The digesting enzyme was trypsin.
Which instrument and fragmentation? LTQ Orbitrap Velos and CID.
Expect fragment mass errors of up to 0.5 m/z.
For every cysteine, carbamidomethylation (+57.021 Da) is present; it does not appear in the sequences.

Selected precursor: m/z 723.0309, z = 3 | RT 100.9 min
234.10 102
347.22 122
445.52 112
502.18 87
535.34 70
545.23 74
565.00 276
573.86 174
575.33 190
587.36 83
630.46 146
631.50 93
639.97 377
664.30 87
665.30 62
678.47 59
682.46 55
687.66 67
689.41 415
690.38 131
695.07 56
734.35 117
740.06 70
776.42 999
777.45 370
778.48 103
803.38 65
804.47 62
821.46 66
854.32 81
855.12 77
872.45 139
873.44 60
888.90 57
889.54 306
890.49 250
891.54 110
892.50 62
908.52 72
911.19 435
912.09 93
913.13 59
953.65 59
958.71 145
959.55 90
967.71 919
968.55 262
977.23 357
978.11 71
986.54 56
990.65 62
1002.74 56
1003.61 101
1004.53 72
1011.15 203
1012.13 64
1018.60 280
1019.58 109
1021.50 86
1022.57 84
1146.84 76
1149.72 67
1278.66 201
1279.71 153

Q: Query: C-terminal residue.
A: K = lysine.

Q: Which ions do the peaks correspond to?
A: 234.10 = y2; 347.22 = y3; 445.52 = y8(2+); 502.18 = b9-18(2+); 565.00 = y10-18(2+); 573.86 = y10(2+); 575.33 = y5; 587.36 = b5; 630.46 = y11(2+); 639.97 = b11(2+); 689.41 = y6; 690.38 = y6 13C; 734.35 = b6; 740.06 = b13(2+); 776.42 = y7; 777.45 = y7 13C; 803.38 = b7-18; 821.46 = b7; 854.32 = b15(2+); 872.45 = y8-17; 873.44 = y8-17 13C; 889.54 = y8; 908.52 = b8; 911.19 = b16(2+); 958.71 = b17-18(2+); 967.71 = b17(2+); 977.23 = y17(2+); 1011.15 = b18(2+); 1018.60 = y9; 1019.58 = y9 13C; 1021.50 = b9; 1278.66 = b11; 1279.71 = b11 13C

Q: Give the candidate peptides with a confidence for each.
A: TIEENFSSIQEISNDLISK
Chance of being right: 0.99

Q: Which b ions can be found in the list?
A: b5, b6, b7, b8, b9, b11, b13, b15, b16, b17 and b18.

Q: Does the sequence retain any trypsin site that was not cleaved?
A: Missed cleavages: none.